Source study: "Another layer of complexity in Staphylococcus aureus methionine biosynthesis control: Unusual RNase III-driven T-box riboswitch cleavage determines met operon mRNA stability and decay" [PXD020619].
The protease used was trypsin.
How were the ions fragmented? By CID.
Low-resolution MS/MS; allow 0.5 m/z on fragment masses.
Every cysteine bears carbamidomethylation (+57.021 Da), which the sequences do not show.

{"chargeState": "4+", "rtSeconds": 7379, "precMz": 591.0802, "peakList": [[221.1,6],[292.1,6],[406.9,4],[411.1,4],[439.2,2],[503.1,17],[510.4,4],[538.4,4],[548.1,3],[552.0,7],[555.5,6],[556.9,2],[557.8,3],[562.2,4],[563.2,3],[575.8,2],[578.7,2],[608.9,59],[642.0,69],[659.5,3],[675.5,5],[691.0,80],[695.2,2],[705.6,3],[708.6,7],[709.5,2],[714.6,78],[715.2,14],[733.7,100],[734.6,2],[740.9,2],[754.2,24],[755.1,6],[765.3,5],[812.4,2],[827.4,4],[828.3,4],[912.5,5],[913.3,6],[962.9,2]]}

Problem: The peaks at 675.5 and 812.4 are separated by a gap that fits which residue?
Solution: That is a gap of 136.9, so it matches histidine (H) (residue mass 137.1).

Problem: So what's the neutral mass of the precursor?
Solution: The calculation (m/z − 1.00728) × 4 returns 2360.292 Da.

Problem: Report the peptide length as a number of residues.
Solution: Its length is 22 residues.

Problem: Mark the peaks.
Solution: 675.5: y6 | 812.4: y7 | 406.9: y7^2+ | 555.5: y10^2+ | 705.6: y13^2+ | 754.2: y14^2+ | 503.1: y14^3+ | 912.5: y17^2+ | 608.9: y17^3+ | 642.0: y18^3+ | 691.0: y19^3+ | 714.6: y20^3+ | 733.7: y21^3+ | 221.1: b2 | 292.1: b3 | 439.2: b4 | 538.4: b5

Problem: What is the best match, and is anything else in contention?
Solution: YGAFVGLFPGKDALLHISQISK (99%)

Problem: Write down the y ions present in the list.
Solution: y6, y7, y10, y13, y14, y17, y18, y19, y20 and y21.

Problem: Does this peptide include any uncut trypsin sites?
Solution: 1, C-terminal to K11.